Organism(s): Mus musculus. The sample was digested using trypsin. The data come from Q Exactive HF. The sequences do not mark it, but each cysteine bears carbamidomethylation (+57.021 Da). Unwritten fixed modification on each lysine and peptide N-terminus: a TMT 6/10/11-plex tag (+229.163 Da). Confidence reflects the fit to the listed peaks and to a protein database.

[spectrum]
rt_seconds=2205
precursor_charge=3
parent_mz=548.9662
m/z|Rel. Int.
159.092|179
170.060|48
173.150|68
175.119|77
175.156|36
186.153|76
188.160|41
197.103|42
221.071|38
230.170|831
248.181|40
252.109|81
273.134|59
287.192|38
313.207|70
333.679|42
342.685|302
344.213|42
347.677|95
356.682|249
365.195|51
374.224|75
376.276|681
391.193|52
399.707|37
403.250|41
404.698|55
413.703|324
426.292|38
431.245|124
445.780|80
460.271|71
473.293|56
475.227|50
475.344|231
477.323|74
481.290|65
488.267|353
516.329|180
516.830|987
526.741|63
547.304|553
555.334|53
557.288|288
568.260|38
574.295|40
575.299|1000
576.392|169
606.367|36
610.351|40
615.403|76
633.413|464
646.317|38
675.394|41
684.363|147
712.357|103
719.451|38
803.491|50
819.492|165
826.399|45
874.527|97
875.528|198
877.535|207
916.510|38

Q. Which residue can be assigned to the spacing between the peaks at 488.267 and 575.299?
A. Gap 87.032: serine (S), residue mass 87.032.

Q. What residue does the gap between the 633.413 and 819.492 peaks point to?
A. They sit 186.079 apart, and that matches tryptophan (W) (residue mass 186.079).

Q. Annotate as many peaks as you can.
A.
* 376.276 = y1
* 475.344 = y2
* 576.392 = y3
* 633.413 = y4
* 819.492 = y5
* 287.192 = b1
* 344.213 = b2
* 431.245 = b3
* 488.267 = b4
* 575.299 = b5
* 712.357 = b6
* 356.682 = b6++
* 826.399 = b7
* 413.703 = b7++
* 615.403 = y4-H2O
* 916.510 = y6-NH3
* 557.288 = b5-H2O
* 347.677 = b6-H2O++
* 404.698 = b7-H2O++
* 526.741 = b9-NH3++
* 403.250 = a3
* 460.271 = a4
* 547.304 = a5
* 684.363 = a6
* 252.109 = internal HN
* 159.092 = immonium W
* 230.170 = tag ion

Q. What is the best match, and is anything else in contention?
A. GGSGSHNWGTVK
Probability correct: 0.99
Also possible: none close

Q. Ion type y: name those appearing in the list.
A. y1, y2, y3, y4 and y5.

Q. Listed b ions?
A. b1, b2, b3, b4, b5, b6 and b7.

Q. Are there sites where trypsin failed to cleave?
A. It has none.

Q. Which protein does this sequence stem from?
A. SERPINE1 mRNA-binding protein 1 (Serbp1, Q9CY58), residues 217 to 228.